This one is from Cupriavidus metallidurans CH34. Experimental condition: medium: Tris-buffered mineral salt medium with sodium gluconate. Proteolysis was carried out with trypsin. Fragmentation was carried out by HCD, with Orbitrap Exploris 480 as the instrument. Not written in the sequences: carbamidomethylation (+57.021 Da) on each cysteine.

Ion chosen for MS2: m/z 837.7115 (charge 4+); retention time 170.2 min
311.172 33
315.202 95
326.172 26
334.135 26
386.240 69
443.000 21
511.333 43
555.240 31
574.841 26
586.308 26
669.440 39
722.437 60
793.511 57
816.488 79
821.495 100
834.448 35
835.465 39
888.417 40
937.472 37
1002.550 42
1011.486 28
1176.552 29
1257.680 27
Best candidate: RVAALPNVPTFAELGLPEVNDAAWFGLIAPAK
Estimated confidence: weak
Precursor neutral mass: 3346.817 Da
Ions assigned:
311.172 33 internal PNV
315.202 95 y3
326.172 26 internal PEV
334.135 26 ?
386.240 69 y4
443.000 21 ?
511.333 43 b5
555.240 31 internal PEVND
574.841 26 b11-H2O 2+
586.308 26 ?
669.440 39 y7
722.437 60 b7
793.511 57 ?
816.488 79 y8
821.495 100 b8
834.448 35 ?
835.465 39 ?
888.417 40 ?
937.472 37 ?
1002.550 42 ?
1011.486 28 ?
1176.552 29 ?
1257.680 27 b24-H2O 2+